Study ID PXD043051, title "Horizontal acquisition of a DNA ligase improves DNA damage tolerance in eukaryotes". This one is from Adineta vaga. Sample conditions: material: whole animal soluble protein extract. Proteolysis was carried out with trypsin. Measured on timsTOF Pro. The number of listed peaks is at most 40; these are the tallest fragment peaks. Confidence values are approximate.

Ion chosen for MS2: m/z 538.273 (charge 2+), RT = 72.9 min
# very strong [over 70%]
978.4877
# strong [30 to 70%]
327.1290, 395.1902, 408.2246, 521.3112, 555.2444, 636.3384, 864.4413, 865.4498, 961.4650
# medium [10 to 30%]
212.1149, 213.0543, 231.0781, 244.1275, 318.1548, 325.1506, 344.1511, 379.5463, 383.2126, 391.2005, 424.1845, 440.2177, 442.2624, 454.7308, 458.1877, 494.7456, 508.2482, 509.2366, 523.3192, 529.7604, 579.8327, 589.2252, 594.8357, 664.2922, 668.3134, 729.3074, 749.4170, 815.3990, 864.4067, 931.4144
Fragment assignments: 408.2246 = y3 +FNK; 521.3112 = y4 +I; 636.3384 = y5 +D; 749.4170 = y6 +L; 864.4413 = y7 +D; 978.4877 = y8 +N; 327.1290 = b3 +PND; 440.2177 = b4 +L; 555.2444 = b5 +D; 668.3134 = b6 +I; 815.3990 = b7 +F; 244.1275 = y2-NH3; 391.2005 = y3-NH3; 961.4650 = y8-NH3; 529.7604 = precursor-NH3++; 458.1877 = int(NDLD); 865.4498 = y7 isotope
Sequence: PNDLDIFNK - 0.98
Modified residues: none
Backbone bonds with an ion: 7 of 8
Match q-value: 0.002
Observed mass: 1074.531 Da
Cleavage: one end was not made by the enzyme